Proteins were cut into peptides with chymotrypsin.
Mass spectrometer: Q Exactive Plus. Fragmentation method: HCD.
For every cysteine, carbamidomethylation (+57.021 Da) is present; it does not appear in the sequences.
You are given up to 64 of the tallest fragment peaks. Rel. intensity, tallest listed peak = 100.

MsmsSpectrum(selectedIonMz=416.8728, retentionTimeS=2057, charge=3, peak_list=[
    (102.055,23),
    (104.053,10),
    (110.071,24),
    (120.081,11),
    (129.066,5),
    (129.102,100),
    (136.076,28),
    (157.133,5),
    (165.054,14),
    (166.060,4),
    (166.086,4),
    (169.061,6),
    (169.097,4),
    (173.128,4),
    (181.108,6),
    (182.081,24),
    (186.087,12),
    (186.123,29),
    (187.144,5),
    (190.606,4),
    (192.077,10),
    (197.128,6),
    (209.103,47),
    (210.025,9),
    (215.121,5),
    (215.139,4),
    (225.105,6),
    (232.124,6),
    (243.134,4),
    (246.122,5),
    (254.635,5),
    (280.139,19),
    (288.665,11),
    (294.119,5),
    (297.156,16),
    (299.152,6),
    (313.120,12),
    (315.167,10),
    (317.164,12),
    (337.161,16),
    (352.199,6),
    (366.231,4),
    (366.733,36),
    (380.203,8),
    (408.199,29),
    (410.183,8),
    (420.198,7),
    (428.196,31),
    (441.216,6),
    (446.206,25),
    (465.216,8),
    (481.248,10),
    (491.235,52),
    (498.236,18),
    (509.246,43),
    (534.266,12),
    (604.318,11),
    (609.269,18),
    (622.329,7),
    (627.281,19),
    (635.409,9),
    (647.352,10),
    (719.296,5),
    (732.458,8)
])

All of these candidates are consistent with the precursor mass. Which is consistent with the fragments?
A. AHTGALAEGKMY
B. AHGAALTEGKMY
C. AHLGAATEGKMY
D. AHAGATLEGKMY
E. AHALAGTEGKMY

Answer: D, AHAGATLEGKMY. b and y ions that find a matching peak: 8 for A, 10 for B, 8 for C, 12 for D and 9 for E.

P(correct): 0.99
Assigned peaks: immonium E 102.06; immonium M 104.05; immonium H 110.07; AG internal 129.07; immonium Y 136.08; a2 181.11; y1 182.08; GK internal 186.12; TL-CO internal 187.14; TL-H2O internal 197.13; b2 209.10; TL internal 215.14; LE internal 243.13; b6-H2O++ 246.12; b3 280.14; EGK-H2O internal 297.16; y2 313.12; EGK internal 315.17; GKM internal 317.16; b4 337.16; a5 380.20; b5 408.20; y3 441.22; EGKM internal 446.21; a6 481.25; b6-H2O 491.24; y4 498.24; b6 509.25; b11++ 534.27; b7-H2O 604.32; y5-H2O 609.27; b7 622.33; y5 627.28